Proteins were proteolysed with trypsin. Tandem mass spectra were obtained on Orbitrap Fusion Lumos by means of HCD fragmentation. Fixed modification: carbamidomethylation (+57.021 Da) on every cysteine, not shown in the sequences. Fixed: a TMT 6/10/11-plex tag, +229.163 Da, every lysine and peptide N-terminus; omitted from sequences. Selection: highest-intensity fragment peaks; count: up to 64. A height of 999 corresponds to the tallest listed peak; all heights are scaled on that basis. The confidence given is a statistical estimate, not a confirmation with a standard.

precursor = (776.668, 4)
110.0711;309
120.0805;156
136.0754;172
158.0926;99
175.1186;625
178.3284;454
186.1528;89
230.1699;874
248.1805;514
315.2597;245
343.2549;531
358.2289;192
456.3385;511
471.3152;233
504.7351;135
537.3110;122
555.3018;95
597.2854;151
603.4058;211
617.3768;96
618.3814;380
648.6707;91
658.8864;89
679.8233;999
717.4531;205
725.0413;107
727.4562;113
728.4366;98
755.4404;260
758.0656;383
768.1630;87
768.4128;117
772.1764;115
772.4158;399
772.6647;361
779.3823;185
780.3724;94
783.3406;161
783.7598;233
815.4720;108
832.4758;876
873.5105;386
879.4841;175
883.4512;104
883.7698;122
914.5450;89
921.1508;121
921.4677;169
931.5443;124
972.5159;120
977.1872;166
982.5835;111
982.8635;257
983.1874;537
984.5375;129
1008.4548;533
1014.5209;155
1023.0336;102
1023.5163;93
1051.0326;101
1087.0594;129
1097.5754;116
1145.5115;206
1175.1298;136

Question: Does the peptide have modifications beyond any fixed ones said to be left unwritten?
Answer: No, there is none to report.

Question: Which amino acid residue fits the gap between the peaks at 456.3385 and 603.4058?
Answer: Between the peaks lies a gap of 147.0673, matching phenylalanine (F), for which the residue mass is 147.0684.

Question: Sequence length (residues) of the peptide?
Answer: Length: 22 residues.

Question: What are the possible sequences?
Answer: LLFNDVQTLKDGRHPQGEQMYR
How sure: 99%

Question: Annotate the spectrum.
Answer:
y1: 175.12
y4: 597.29
y6: 783.34
y8: 1008.45
y8 2+: 504.74
y9: 1145.51
y11 2+: 679.82
y14 2+: 972.52
y14 3+: 648.67
y15 2+: 1023.03
y16 2+: 1087.06
y16 3+: 725.04
y17 3+: 758.07
y20 3+: 883.45
y21 3+: 921.15
b1: 343.25
b2: 456.34
b3: 603.41
b4: 717.45
b5: 832.48
b6: 931.54
b11 2+: 873.51
b21 3+: 977.19
y1-NH3: 158.09
y15-NH3 2+: 1014.52
a1: 315.26
parent-H2O 4+: 772.18
parent-NH3 4+: 772.42
immonium H: 110.07
immonium F: 120.08
immonium Y: 136.08
whole tag: 230.17
parent-NH3 4+ isotope: 772.66

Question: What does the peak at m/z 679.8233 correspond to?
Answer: At m/z 679.8233 the ion is y11 2+, which denotes the last 11 residues (GRHPQGEQMYR), charge 2+.

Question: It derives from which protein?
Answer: Plectin (PLEC, Q15149), residues 588 to 609.

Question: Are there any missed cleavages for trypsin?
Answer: The chain stayed uncut after K10 and R13, which makes 2.

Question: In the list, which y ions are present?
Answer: y1, y4, y6, y8, y9, y11, y14, y15, y16, y17, y20 and y21.